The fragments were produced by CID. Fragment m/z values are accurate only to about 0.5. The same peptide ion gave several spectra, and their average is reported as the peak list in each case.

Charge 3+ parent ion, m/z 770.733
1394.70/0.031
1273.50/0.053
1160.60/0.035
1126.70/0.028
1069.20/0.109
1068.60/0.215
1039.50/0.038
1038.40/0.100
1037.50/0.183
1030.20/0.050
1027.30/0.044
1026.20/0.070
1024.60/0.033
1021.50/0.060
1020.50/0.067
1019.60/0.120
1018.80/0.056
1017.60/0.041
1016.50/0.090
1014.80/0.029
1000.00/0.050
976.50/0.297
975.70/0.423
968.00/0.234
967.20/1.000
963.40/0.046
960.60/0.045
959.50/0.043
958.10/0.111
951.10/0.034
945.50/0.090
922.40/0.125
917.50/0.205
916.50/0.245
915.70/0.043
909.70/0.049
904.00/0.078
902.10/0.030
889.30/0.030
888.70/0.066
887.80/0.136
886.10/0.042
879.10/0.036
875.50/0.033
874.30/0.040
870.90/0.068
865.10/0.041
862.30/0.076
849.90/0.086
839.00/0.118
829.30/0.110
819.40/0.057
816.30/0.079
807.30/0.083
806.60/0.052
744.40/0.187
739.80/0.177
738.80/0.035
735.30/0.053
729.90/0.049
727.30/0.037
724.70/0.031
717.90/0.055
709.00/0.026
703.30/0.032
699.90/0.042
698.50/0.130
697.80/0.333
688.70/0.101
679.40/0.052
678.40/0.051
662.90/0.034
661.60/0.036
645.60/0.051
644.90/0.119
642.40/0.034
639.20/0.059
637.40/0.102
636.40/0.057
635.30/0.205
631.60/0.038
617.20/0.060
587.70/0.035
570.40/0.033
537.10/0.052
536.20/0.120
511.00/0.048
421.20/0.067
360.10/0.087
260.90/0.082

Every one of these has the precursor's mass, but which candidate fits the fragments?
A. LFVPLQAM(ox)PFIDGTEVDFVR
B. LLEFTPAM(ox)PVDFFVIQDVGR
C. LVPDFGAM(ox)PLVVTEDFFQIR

A, LFVPLQAM(ox)PFIDGTEVDFVR.

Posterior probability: 0.99
Peak annotations: {"b3+": 360.10, "y3+": 421.20, "y4+": 536.20, "y4+ isotope": 537.10, "b5+": 570.40, "y5+": 635.30, "y5+ isotope": 636.40, "b11++": 637.40, "y12++": 697.80, "b6+": 698.50, "y14++": 807.30, "b15-H2O++": 829.30, "y15++": 870.90, "b16++": 887.80, "b8+": 916.50, "y8+": 922.40, "b17++": 945.50, "y17-H2O++": 967.20, "y17++": 975.70, "y18-H2O++": 1016.50, "y9+": 1037.50, "y9+ isotope": 1038.40, "b19++": 1068.60, "b10+": 1160.60, "y12+": 1394.70}